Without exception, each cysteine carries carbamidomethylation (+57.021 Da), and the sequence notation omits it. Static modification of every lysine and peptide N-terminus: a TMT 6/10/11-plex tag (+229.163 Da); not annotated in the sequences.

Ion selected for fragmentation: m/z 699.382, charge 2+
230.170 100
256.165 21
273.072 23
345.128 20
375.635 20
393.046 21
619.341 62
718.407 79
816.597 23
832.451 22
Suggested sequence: FQNVNSVTLF
How sure: likely, 80%
Other possibilities: something unlisted [unlikely, 20%]
Neutral mass: 1396.749 Da
Fragment annotation:
cleaved tag: 230.170
b3: 619.341
b4: 718.407
b5: 832.451

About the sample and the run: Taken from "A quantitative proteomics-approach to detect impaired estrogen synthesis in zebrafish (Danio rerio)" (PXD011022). Source species: Danio rerio. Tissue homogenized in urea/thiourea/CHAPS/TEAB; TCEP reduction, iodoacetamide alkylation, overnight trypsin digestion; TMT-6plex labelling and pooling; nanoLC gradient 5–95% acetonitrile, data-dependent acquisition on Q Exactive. Sample details: material: testis; time: 21 days exposure. Protein digestion was performed with trypsin. MS/MS acquired on Q Exactive.